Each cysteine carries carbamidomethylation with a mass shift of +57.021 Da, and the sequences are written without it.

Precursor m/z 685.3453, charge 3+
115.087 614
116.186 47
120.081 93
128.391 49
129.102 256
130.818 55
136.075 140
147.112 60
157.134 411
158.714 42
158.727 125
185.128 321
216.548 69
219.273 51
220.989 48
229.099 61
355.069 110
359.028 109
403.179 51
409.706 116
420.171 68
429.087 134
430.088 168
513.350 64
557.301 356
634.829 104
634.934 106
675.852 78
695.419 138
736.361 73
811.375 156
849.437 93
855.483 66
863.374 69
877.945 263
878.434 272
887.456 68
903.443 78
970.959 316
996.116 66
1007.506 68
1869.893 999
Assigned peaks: 736.361 y6, 849.437 y7, 1007.506 y9, 877.945 y16 2+, 1869.893 y17, 970.959 y18 2+, 185.128 b2, 903.443 y8-NH3, 157.134 a2
ID: LADGPDEVHLSAIATM[Oxidation]ELR
Assignment confidence: 90%
Alternative assignments: -
Formula: C87H144N24O31S
Error: -0.5 ppm
Bonds covered: 6 of 18
From protein: Acyl-CoA dehydrogenase family member 11 (ACAD11, Q709F0)
Measured neutral mass: 2053.014 Da
Residues the ladder does not order: G4-L10, S11-A12, A14-R19

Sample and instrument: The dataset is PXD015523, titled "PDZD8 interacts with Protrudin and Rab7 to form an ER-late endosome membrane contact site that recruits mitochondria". Taxon: Homo sapiens. Proteins were subjected to digestion with trypsin. The measurements were made on Q Exactive Plus. Peaks come from MaxQuant's processed lists, in which most multiply charged fragments are given as 1+.